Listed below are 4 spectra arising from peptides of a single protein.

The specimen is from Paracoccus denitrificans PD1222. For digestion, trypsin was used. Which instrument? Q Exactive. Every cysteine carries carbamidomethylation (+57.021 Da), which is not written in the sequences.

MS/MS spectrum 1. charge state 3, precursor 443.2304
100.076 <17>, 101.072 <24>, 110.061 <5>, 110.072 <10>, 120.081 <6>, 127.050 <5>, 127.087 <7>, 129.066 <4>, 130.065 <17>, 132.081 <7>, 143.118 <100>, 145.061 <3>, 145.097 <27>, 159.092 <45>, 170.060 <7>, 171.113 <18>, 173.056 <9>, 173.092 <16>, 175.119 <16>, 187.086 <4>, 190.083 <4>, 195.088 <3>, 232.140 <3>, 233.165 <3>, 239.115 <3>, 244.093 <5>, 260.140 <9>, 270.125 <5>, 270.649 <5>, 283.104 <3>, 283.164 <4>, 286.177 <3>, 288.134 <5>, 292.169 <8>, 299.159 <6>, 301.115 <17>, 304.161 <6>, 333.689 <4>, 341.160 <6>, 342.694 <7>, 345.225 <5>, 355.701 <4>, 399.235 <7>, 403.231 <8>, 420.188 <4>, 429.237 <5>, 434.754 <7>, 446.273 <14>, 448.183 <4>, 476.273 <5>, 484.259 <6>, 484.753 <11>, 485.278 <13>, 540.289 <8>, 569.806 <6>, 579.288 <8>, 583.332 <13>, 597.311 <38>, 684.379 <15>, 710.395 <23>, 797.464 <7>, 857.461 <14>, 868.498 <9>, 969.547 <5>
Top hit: GLGDQFLGHVER
Estimated probability: 99%
Peak annotations: y1 +R (175.119) | y2 +E (304.161) | y3 +V (403.231) | y4 +H (540.289) | y4(2+) (270.649) | y5 +G (597.311) | y5(2+) (299.159) | y6 +L (710.395) | y6(2+) (355.701) | y7 +F (857.461) | y7(2+) (429.237) | y10(2+) +GDQ (579.288) | b2 +GL (171.113) | y8-18(2+) (484.259) | y8-17(2+) (484.753) | a2 (143.118) | internal-GD-28 (145.061) | internal-GD (173.056) | internal-GH (195.088) | internal-DQ (244.093) | internal-GDQ (301.115) | internal-GDQF (448.183) | imm. Q (101.072) | imm. H (110.072) | imm. F (120.081)
Further peaks fit a co-eluting peptide: ATWTALTHTIGR (3+, m/z 443.24): b2 (173.092) | y2 (232.140) | y3 (345.225) | y4 (446.273) | y5 (583.332) | y6 (684.379) | y7 (797.464) | y8 (868.498) | y9 (969.547)

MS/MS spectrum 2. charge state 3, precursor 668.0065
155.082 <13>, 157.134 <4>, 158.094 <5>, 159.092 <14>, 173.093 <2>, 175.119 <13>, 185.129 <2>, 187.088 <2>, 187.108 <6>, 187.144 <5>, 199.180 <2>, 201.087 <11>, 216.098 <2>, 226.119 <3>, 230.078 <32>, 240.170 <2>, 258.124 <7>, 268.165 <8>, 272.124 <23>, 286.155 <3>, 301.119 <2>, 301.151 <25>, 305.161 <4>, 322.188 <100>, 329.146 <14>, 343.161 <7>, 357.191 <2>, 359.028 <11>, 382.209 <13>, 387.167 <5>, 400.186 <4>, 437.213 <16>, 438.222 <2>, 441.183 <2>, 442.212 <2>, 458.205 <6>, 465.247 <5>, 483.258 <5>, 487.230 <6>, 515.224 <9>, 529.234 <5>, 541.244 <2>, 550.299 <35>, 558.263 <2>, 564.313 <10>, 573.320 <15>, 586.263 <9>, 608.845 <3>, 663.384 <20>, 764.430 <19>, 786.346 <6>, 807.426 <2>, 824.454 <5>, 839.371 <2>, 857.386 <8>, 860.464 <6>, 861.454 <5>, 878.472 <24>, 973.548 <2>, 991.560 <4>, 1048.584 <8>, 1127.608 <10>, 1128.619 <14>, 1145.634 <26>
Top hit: GGDVWAEAAPGLNTLIDFR
Estimated probability: 99%
Peak annotations: y1 +R (175.119) | y2 +F (322.188) | y3 +D (437.213) | y4 +I (550.299) | y5 +L (663.384) | y6 +T (764.430) | y7 +N (878.472) | y8 +L (991.560) | y9 +G (1048.584) | y10 +P (1145.634) | y10(2+) (573.320) | y11(2+) +A (608.845) | b3 +GGD (230.078) | b4 +V (329.146) | b5 +W (515.224) | b6 +A (586.263) | b8 +EA (786.346) | b9 +A (857.386) | y1-17 (158.094) | y2-17 (305.161) | y7-18 (860.464) | y7-17 (861.454) | y8-18 (973.548) | y10-18(2+) (564.313) | b9-18 (839.371) | a4 (301.151) | a5 (487.230) | internal-PG (155.082) | internal-AE-28 (173.093) | internal-AE (201.087) | internal-NT (216.098) | internal-APG (226.119) | internal-WA (258.124) | internal-PGL (268.165) | internal-GDV (272.124) | internal-VW (286.155) | internal-AEAA (343.161) | internal-VWA (357.191) | internal-PGLN (382.209) | internal-WAE (387.167) | internal-GDVW (458.205) | internal-PGLNT (483.258) | imm. W (159.092)

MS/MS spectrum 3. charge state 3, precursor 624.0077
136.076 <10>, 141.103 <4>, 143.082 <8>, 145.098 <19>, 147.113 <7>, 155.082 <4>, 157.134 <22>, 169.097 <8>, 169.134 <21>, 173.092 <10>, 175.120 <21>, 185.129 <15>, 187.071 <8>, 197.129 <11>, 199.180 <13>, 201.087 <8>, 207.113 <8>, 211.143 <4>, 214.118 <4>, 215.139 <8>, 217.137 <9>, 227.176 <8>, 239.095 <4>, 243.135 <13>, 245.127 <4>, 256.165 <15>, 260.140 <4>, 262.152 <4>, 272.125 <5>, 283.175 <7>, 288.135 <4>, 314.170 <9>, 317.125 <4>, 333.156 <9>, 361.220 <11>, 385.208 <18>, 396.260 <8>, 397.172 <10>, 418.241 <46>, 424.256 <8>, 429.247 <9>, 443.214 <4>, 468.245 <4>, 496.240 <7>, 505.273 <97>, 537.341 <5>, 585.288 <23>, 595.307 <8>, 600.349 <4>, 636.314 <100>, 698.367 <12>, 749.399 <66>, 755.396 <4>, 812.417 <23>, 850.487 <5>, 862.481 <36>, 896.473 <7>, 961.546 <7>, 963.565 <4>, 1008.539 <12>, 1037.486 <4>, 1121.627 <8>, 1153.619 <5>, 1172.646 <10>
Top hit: AALEAEIGGPVLLMSGVSR
Estimated probability: 99%
Peak annotations: y1 +R (175.120) | y2 +S (262.152) | y3 +V (361.220) | y4 +G (418.241) | y5 +S (505.273) | y6 +M (636.314) | y7 +L (749.399) | y8 +L (862.481) | y9 +V (961.546) | y12 +GGP (1172.646) | b2 +AA (143.082) | b3 +L (256.165) | b4 +E (385.208) | b6 +AE (585.288) | b7 +I (698.367) | b8 +G (755.396) | b9 +G (812.417) | b11 +PV (1008.539) | b12 +L (1121.627) | y2-17 (245.127) | internal-GP (155.082) | internal-AL-28 (157.134) | internal-PV-28 (169.134) | internal-EA-28 (173.092) | internal-AL (185.129) | internal-PV (197.129) | internal-LL-28 (199.180) | internal-EA (201.087) | internal-LE-28 (215.139) | internal-LL (227.176) | internal-LE (243.135) | internal-ALE (314.170) | internal-LEAE (443.214)

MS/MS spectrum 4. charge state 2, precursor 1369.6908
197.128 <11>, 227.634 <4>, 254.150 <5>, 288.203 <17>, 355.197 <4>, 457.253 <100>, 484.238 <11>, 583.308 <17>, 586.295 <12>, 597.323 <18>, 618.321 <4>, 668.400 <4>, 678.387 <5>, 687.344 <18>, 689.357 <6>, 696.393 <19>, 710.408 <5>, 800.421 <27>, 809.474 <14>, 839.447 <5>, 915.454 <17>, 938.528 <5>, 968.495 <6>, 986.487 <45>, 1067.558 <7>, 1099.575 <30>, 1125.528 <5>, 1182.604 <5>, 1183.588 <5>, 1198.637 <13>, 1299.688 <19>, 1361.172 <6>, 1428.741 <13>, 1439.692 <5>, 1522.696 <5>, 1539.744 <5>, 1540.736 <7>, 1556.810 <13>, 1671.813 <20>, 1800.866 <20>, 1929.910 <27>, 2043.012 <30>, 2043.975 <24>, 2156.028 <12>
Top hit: VPVGTEILEEDQETVIADLTEPGQR
Estimated probability: 99%
Peak annotations: y4 (457.253) | y5 +E (586.295) | y6 +T (687.344) | y7 +L (800.421) | y8 +D (915.454) | y9 +A (986.487) | y10 +I (1099.575) | y11 +V (1198.637) | y12 +T (1299.688) | y13 +E (1428.741) | y14 +Q (1556.810) | y15 +D (1671.813) | y16 +E (1800.866) | y17 +E (1929.910) | y18 +L (2043.012) | b2 +VP (197.128) | b6 (583.308) | b7 +I (696.393) | b8 +L (809.474) | b9 +E (938.528) | b10 +E (1067.558) | b11 +D (1182.604) | b13 +QE (1439.692) | b14 +T (1540.736) | y9-18 (968.495) | y14-17 (1539.744) | b7-18 (678.387) | a7 (668.400) | precursor-17(2+) (1361.172) | internal-PVG (254.150) | internal-PVGT (355.197) | internal-PVGTE (484.238) | internal-PVGTEI (597.323)

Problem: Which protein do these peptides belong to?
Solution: GTPase Obg (obg, A1B9C8).

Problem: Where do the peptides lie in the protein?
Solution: GGDVWAEAAPGLNTLIDFR (42-60), VPVGTEILEEDQETVIADLTEPGQR (90-114), GLGDQFLGHVER (225-236), AALEAEIGGPVLLMSGVSR (294-312).

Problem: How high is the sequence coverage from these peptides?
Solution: 22% of the sequence (75 out of 343 residues).